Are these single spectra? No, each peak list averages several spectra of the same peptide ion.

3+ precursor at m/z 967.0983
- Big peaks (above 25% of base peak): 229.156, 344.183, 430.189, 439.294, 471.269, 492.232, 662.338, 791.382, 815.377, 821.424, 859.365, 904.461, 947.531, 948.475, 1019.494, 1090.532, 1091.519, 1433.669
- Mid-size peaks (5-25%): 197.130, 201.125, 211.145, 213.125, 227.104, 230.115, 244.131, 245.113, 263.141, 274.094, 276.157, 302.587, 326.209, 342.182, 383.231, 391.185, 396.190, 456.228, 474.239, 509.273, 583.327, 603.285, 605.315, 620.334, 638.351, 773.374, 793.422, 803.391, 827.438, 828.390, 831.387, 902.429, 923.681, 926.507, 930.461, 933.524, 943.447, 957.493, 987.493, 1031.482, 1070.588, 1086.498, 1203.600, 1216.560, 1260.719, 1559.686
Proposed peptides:
- GVC[Carbamidomethyl]TLEDLAE[Phospho]QGIDDLADIEGLTDEK: 90%
Elemental formula: C117H192N29O52PS | Calculated mass: 2898.2729 Da | Share of listed intensity explained: 31% | Backbone bonds with an ion: 10 of 25 | From protein: Transcription termination/antitermination protein NusA (nusA, P0AFF6) | Residues whose order the peaks leave open: G1-I13, D14-L16, E25-K26
Ion assignments:
* 276.157 = y2
* 344.183 = int(TLE)
* 391.185 = y3
* 474.239 = int(VC[Carbamidomethyl]TL)
* 492.232 = y4
* 605.315 = y5
* 662.338 = y6
* 773.374 = y7-18
* 791.382 = y7
* 904.461 = y8
* 1019.494 = y9
* 1090.532 = y10
* 1091.519 = y10 iso1
* 1433.669 = y13

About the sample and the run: Taxonomy: Escherichia coli. The method of fragmentation was HCD.